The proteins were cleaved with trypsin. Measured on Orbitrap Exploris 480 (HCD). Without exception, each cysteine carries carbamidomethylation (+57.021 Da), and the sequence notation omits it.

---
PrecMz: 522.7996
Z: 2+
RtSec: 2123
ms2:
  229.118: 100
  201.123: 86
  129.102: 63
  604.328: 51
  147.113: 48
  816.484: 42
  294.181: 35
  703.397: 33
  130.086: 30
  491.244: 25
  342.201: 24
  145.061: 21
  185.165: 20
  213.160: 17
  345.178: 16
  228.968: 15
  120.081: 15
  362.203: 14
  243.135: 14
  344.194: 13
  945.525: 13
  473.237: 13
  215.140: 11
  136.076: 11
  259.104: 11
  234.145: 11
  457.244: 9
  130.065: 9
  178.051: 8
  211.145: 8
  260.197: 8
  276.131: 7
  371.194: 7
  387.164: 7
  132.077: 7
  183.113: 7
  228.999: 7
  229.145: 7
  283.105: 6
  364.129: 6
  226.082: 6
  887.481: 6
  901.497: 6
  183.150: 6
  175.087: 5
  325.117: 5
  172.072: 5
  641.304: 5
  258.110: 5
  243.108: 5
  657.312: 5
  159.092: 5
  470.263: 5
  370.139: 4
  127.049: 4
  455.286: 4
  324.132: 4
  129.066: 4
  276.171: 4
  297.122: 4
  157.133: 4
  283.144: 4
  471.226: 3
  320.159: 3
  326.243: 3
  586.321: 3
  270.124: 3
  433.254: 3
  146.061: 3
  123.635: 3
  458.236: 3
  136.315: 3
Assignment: VELVLEQSK (confidence 0.99)
PTMs: none
Molecular formula: C46H81N11O16
Calculated mass: 1043.5863 Da
Error: -1.6 ppm
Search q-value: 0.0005
Measured neutral mass: 1043.585 Da
Peaks accounted for: 129.102 y1-H2O, 130.086 y1-NH3, 147.113 y1, 185.165 LV-CO internal, 201.123 a2, 213.160 LV internal, 215.140 EL-CO internal, 229.118 b2, 234.145 y2, 243.135 EL internal, 258.110 EQ internal, 326.243 LVL internal, 342.201 b3, 344.194 y3-H2O, 345.178 y3-NH3, 362.203 y3, 371.194 LEQ internal, 455.286 ELVL internal, 470.263 VLEQ internal, 473.237 y4-H2O, 491.244 y4, 586.321 y5-H2O, 604.328 y5, 703.397 y6, 816.484 y7, 945.525 y8